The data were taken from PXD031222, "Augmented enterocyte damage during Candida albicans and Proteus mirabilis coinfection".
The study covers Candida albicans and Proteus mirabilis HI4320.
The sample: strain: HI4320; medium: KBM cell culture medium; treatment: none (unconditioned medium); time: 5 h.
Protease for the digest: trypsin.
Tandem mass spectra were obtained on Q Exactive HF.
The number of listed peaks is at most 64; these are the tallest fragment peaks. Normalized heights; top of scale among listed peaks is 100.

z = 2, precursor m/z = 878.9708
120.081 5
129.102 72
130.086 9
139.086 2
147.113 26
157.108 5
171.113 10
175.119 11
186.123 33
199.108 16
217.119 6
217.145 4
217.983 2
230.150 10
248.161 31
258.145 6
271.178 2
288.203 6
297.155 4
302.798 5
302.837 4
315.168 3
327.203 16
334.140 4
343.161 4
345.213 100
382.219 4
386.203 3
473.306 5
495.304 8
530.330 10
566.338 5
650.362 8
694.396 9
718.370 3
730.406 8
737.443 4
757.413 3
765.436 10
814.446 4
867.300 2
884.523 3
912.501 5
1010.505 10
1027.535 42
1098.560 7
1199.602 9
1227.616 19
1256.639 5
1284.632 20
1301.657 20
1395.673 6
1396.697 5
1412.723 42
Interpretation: RGPAIAQAFDAEGKPTK
Chance of being right: 99%
Modified residues: none | Formula: C77H125N23O24 | Theoretical neutral mass: 1755.9268 Da | Precursor error: +0.2 ppm | Bond coverage: 13 of 16 | Protein match: Glycine--tRNA ligase beta subunit (glyS, B4EZ95) | Taxon: Proteus mirabilis | Observed mass: 1755.927 Da
Assigned peaks: imm. F = 120.081 | y1-H2O = 129.102 | y1-NH3 = 130.086 | y1 = 147.113 | int PT-CO = 171.113 | int GK = 186.123 | int PT = 199.108 | y2-H2O = 230.150 | y2 = 248.161 | int EGK-H2O = 297.155 | int EGK = 315.168 | y3-H2O = 327.203 | int AFD = 334.140 | y3 = 345.213 | b4 = 382.219 | int AEGK = 386.203 | y4 = 473.306 | b5 = 495.304 | y5 = 530.330 | b6 = 566.338 | b7 = 694.396 | y7 = 730.406 | a8 = 737.443 | b8 = 765.436 | b9 = 912.501 | b10-NH3 = 1010.505 | b10 = 1027.535 | b11 = 1098.560 | b12 = 1227.616 | a13 = 1256.639 | b13 = 1284.632 | b14 = 1412.723